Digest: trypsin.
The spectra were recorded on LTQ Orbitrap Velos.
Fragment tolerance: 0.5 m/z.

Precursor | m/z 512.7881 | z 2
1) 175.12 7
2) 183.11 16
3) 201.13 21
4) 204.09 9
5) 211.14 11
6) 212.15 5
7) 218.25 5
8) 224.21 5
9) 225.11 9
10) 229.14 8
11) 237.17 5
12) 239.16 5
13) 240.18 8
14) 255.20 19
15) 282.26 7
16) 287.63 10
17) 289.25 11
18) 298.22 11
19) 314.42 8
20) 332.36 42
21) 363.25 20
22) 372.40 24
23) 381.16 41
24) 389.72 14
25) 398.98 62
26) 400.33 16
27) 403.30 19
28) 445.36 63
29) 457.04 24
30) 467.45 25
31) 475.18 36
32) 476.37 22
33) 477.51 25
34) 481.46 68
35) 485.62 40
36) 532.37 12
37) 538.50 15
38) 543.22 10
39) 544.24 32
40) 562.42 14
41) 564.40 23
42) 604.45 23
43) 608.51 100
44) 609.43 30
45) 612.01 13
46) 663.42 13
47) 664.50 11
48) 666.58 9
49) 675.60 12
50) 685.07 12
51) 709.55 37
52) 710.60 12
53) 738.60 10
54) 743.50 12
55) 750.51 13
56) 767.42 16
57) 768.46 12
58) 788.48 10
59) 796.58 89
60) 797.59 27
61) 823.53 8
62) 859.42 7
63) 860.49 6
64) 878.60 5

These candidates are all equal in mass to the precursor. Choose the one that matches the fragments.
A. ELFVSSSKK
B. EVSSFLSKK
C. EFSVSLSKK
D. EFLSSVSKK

B (EVSSFLSKK).

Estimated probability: 0.99
Peak annotations: 475.18 is y4; 709.55 is y6; 796.58 is y7; 398.98 is y7^2; 229.14 is b2; 403.30 is b4; 663.42 is b6; 750.51 is b7; 604.45 is y5-H2O; 211.14 is b2-H2O; 298.22 is b3-H2O; 532.37 is b5-H2O; 201.13 is a2; 710.60 is y6 iso1; 797.59 is y7 iso1